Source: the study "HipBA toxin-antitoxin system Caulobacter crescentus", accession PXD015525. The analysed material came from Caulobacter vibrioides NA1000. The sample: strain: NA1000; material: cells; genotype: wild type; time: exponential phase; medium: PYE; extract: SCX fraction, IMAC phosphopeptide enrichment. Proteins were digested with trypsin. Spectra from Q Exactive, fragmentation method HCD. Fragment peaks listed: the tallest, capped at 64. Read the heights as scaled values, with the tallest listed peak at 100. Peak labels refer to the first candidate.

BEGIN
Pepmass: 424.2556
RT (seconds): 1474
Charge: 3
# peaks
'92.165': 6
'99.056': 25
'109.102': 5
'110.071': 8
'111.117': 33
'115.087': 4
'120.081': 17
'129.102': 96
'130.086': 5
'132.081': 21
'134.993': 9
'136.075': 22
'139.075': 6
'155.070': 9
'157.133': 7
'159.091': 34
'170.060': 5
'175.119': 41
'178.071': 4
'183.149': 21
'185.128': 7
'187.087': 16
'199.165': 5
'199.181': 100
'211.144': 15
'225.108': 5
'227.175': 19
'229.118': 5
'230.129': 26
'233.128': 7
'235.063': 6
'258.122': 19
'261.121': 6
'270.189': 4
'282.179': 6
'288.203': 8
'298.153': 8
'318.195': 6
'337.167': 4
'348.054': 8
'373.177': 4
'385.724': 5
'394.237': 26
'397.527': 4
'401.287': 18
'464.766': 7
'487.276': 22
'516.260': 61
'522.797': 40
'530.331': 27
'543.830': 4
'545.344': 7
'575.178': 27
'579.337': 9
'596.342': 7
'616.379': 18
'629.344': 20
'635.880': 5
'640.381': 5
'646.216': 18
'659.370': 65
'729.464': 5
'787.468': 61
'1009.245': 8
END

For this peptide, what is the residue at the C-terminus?
Arginine, i.e. R.

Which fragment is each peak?
- int(LA-CO), 157.133
- imm(W), 159.091
- y1, 175.119
- int(LA), 185.128
- a2, 199.181
- b2, 227.175
- int(AW-CO), 230.129
- int(AW), 258.122
- y2, 288.203
- y6-NH3 2+, 385.724
- y6 2+, 394.237
- y3, 401.287
- y7 2+, 487.276
- y8 2+, 522.797
- y4, 530.331
- y9 2+, 579.337
- p 2+, 635.880
- y5, 659.370
- y6, 787.468

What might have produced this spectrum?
{"LLAWKEEILR": "99%"}

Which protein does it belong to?
RNA polymerase-binding transcription factor DksA (dksA, B8H0C0), residues 34 to 43.

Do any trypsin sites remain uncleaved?
Number missed: 1, directly after K5.

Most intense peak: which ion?
That peak, m/z 199.181, is a2: the first 2 residues (LL), charge 1+, minus CO.